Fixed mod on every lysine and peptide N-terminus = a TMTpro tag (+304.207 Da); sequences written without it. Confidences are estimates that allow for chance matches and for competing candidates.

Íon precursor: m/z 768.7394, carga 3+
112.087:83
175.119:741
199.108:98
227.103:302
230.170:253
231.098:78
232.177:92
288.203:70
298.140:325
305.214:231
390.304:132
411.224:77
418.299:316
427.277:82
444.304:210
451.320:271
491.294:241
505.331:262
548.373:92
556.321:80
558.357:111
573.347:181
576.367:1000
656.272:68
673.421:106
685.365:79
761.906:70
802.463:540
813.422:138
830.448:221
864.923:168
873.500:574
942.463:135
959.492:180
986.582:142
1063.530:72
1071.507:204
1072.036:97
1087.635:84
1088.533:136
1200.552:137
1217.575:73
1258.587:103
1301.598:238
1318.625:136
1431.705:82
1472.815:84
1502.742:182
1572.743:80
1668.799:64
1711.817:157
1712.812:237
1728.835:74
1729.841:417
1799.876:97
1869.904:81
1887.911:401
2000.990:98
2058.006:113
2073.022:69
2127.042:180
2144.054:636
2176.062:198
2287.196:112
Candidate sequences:
1. LSAPEALTEEEQEELRR - 0.99
Mods: only the fixed ones | Chemical formula: C91[13C]7H163N25[15N]2O36 | Mass error: +1.5 ppm | Cleavages seen: 14 of 16 | Measured neutral mass: 2303.196 Da | Order taken from the database: Q12-E13, L15-R16
Annotation:
112.087:83 [imm R-NH3]
175.119:741 [y1]
199.108:98 [internal-PE-CO]
227.103:302 [internal-PE]
230.170:253 [n/a]
231.098:78 [internal-TE]
232.177:92 [n/a]
288.203:70 [n/a]
298.140:325 [internal-APE]
305.214:231 [intact tag]
390.304:132 [a1]
411.224:77 [internal-PEAL]
418.299:316 [b1]
427.277:82 [y3-NH3]
444.304:210 [y3]
451.320:271 [n/a]
491.294:241 [n/a]
505.331:262 [b2]
548.373:92 [a3]
556.321:80 [y4-NH3]
558.357:111 [b3-H2O]
573.347:181 [y4]
576.367:1000 [b3]
656.272:68 [n/a]
673.421:106 [b4]
685.365:79 [y5-NH3]
761.906:70 [n/a]
802.463:540 [b5]
813.422:138 [y6-NH3]
830.448:221 [y6]
864.923:168 [y14 2+]
873.500:574 [b6]
942.463:135 [y7-NH3]
959.492:180 [y7]
986.582:142 [b7]
1063.530:72 [n/a]
1071.507:204 [y8-NH3]
1072.036:97 [n/a]
1087.635:84 [b8]
1088.533:136 [y8]
1200.552:137 [y9-NH3]
1217.575:73 [y9]
1258.587:103 [n/a]
1301.598:238 [y10-NH3]
1318.625:136 [y10]
1431.705:82 [y11]
1472.815:84 [n/a]
1502.742:182 [y12]
1572.743:80 [n/a]
1668.799:64 [n/a]
1711.817:157 [y14-NH3]
1712.812:237 [y14-NH3 M+1]
1728.835:74 [y14]
1729.841:417 [n/a]
1799.876:97 [y15]
1869.904:81 [n/a]
1887.911:401 [n/a]
2000.990:98 [n/a]
2058.006:113 [n/a]
2073.022:69 [n/a]
2127.042:180 [n/a]
2144.054:636 [n/a]
2176.062:198 [n/a]
2287.196:112 [n/a]

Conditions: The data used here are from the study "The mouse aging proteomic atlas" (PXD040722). The sample comes from Mus musculus. Sample conditions: strain: C57BL/6J; genotype: wild type; mixed in run: ages 6, 15, 24 and 30 months. Cleavage enzyme: trypsin. Which instrument? Orbitrap Fusion Lumos.